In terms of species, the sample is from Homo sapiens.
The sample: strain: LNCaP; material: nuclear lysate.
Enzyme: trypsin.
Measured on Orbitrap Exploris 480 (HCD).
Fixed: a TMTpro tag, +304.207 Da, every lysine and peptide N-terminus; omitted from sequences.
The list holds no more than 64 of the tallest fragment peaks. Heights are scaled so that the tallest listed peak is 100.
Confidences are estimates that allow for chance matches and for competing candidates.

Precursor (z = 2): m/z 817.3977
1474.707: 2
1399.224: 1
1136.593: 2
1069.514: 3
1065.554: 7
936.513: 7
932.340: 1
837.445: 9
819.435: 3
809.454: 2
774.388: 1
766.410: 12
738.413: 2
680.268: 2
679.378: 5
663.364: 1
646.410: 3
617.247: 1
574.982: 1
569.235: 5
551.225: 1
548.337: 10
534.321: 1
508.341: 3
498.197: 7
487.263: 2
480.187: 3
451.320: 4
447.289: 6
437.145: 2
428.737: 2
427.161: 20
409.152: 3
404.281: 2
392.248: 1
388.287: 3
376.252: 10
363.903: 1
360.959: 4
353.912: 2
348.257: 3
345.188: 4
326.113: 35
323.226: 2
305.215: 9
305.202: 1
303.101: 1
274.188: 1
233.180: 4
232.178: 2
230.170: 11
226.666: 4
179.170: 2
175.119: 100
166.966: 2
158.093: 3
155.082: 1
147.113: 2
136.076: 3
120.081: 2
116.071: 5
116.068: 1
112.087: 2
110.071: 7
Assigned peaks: 175.119 y1 +R, 326.113 y2 +C(triox), 427.161 y3 +T, 498.197 y4 +A, 569.235 y5 +A, 376.252 b1 +A, 447.289 b2 +A, 548.337 b3 +T, 679.378 b4 +M, 766.410 b5 +S, 837.445 b6 +A, 936.513 b7 +V, 1065.554 b8 +E, 1136.593 b9 +A, 158.093 y1-NH3, 409.152 y3-H2O, 480.187 y4-H2O, 551.225 y5-H2O, 680.268 y6-H2O, 819.435 b6-H2O, 348.257 a1, 738.413 a5, 809.454 a6, 112.087 R-NH3 immonium, 305.215 intact tag
Interpretation: AATMSAVEAATC(triox)R
Confidence: strong
Chemical formula: C58[13C]7H113N17[15N]2O25S2; Monoisotopic mass: 1632.7772 Da; Mass error: +2.2 ppm; Intensity explained: 73%; Cleavages seen: 12 of 12; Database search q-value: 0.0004; From protein: Pyrroline-5-carboxylate reductase 3 (PYCR3, Q53H96); Protein's organism: Homo sapiens; Stretches of unproven order: none